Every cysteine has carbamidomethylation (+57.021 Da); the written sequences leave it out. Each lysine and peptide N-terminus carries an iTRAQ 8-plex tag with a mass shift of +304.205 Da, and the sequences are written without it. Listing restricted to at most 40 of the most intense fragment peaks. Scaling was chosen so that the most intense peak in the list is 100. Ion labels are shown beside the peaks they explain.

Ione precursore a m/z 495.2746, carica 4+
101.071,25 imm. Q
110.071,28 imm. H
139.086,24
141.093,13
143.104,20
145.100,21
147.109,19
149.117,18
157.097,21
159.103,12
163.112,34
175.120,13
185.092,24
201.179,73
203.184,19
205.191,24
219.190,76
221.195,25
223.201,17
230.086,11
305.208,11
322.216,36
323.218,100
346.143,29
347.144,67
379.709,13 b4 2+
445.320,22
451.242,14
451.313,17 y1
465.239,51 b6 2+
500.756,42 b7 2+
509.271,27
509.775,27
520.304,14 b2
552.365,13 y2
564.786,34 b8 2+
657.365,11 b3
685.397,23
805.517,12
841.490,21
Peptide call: SQHTGNAQVAQTK
Confidence: near certain, 99%
Elemental formula: C69[13C]14H140N26[15N]2O27
Cleavages seen: 8 of 12
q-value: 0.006

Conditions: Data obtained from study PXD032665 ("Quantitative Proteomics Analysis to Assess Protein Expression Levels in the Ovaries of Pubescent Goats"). The sample was sourced from Capra hircus. Recorded for this sample: strain: Anhui white goat; material: ovary; itraq mix: prepubertal and pubertal ovaries. Proteins were subjected to digestion with trypsin. Instrument | Q Exactive HF.